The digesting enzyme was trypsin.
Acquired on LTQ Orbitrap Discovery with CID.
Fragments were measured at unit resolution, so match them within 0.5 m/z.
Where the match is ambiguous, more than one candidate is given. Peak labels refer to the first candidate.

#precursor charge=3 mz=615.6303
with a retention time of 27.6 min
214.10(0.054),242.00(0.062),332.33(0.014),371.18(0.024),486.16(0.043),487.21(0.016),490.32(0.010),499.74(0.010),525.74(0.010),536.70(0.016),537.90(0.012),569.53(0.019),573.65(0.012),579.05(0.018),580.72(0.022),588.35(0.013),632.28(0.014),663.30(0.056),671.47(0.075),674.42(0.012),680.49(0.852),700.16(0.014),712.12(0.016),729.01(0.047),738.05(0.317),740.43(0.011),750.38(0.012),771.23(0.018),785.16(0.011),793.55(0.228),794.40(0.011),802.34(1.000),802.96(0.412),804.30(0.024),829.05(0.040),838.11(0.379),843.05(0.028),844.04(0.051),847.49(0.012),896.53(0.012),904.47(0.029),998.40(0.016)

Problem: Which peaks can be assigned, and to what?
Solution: 663.30 = y7, 904.47 = y10 +GPS, 680.49 = y14++, 738.05 = y15++ +D, 802.34 = y16++ +E, 838.11 = y17++ +A, 242.00 = b2 +[Carbamidomethyl]-IA, 371.18 = b3 +E, 486.16 = b4 +D, 998.40 = b9, 671.47 = y14-H2O++, 729.01 = y15-H2O++, 793.55 = y16-H2O++, 829.05 = y17-H2O++, 214.10 = a2, 487.21 = b4 13C

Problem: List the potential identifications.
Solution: [Carbamidomethyl]-IAEDPSRDGPSPTSGSSK (confidence 0.85)

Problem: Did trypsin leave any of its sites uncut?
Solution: Yes; the enzyme missed 1, after R7.

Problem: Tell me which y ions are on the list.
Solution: y7, y10, y14, y15, y16 and y17.